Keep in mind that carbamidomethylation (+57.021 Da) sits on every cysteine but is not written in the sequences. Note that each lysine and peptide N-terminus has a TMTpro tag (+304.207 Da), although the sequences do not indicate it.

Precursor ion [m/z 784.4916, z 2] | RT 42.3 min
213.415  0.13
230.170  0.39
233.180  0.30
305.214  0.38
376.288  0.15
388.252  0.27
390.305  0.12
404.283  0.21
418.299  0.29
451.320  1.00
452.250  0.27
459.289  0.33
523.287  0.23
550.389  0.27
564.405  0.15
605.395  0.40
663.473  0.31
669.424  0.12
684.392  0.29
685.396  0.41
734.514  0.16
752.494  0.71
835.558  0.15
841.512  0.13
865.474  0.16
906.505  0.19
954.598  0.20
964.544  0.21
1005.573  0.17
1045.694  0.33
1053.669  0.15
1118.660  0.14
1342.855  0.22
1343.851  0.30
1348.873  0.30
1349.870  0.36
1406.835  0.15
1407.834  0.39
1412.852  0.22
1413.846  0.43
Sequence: M(+15.99)APLTALVK
Posterior probability: 99%
Modified residues: oxidation on M1; Error: +1.4 ppm; Bond coverage: 7 of 8; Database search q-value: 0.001; Protein: DNA-dependent protein kinase catalytic subunit (PRKDC, P78527); Location: 2094-2102; Taxon: Homo sapiens; Observed mass: 1566.969 Da; Termini: one end was not made by the enzyme
Ion assignments: tag ion at 305.21; y1 at 451.32; b1 at 452.25; b2-CH4SO at 459.29; b2 at 523.29; y2 at 550.39; y3 at 663.47; b4-CH4SO at 669.42; y4 at 734.51; prec-CH4SO^2 at 752.49; y5 at 835.56; b6-CH4SO at 841.51; b7-CH4SO at 954.60; y7 at 1045.69; b8-CH4SO at 1053.67

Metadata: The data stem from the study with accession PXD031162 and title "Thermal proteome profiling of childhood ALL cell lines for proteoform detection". The analysed material came from Homo sapiens. Experimental condition: material: cells; health: childhood B cell precursor acute lymphoblastic leukemia; extract: soluble protein after heat treatment; fraction: 56. Protease: trypsin. Mass spectrometer Q Exactive HF, fragmentation HCD.